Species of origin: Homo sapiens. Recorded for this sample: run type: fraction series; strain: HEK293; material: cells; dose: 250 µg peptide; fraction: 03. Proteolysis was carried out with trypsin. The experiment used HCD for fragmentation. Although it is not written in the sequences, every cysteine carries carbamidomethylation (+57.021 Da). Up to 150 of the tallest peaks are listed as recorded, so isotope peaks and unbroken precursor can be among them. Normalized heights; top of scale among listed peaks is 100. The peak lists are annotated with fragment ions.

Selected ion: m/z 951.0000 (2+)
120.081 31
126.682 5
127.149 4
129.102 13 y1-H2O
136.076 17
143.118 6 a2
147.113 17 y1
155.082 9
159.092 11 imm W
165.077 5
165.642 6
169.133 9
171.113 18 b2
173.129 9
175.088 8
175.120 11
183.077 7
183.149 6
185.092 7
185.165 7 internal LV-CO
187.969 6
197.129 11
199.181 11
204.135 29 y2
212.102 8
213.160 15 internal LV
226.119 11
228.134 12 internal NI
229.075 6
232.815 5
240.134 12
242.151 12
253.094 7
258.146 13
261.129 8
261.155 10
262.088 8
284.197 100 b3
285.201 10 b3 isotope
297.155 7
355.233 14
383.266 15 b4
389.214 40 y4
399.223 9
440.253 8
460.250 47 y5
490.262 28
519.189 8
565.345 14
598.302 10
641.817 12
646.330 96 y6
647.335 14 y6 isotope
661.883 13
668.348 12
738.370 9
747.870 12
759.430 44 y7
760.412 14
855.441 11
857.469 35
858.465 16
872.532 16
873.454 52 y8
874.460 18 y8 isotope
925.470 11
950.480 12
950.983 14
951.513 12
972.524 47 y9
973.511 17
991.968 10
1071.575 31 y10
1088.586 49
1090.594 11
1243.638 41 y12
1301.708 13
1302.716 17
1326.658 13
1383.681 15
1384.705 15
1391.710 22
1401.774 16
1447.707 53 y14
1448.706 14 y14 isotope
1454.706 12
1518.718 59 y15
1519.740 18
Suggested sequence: GLLVAGM(+15.99)GDVVNIWAGQGK [near certain]
Intensity explained: 51% | Backbone bonds with an ion: 14 of 18 | Taxon: Homo sapiens | Precursor neutral mass: 1899.985 Da | Order not shown by the fragments: G1-L2, G6-M7, G8-D9, G16-Q17